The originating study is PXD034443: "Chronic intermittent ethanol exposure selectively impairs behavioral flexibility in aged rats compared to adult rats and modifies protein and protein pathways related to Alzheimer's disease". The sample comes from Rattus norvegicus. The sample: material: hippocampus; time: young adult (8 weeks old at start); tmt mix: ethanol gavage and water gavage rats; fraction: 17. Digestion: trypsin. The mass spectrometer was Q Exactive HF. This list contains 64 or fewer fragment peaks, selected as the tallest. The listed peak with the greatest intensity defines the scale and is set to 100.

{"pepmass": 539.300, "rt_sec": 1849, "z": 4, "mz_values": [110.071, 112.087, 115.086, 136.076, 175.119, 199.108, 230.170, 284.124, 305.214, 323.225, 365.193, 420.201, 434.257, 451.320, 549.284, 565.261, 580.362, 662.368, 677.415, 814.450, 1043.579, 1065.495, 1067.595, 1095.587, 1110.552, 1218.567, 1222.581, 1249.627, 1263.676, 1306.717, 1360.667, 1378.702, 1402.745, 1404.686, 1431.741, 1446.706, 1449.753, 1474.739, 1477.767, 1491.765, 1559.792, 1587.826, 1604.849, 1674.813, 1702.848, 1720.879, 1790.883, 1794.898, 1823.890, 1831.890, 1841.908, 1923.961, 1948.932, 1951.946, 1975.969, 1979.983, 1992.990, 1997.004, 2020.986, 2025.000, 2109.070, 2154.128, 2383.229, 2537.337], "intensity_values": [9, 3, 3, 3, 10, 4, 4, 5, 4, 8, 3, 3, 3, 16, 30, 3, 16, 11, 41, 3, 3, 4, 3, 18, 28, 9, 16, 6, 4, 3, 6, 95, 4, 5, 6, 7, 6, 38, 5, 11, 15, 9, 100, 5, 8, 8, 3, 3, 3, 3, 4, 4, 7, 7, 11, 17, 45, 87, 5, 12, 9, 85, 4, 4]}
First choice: [+304.2071]-SHREPPSPADVPEK[+304.2071] - 99%
Modifications: a TMTpro tag on the N-terminus and a TMTpro tag on K14; Molecular formula: C82[13C]14H154N22[15N]4O29; Calculated monoisotopic mass: 2153.1726 Da; Matched intensity: 25%; Neutral mass: 2153.171 Da
Peak annotations: 451.320 = y1 | 580.362 = y2 | 677.415 = y3 | 814.450 = b4 | 1095.587 = b7 | 1263.676 = b9 | 1378.702 = b10 | 1477.767 = b11 | 1067.595 = a7 | 284.124 = internal-PAD | 565.261 = internal-PPSPAD | 110.071 = H immonium | 112.087 = R-NH3 immonium | 305.214 = cleaved tag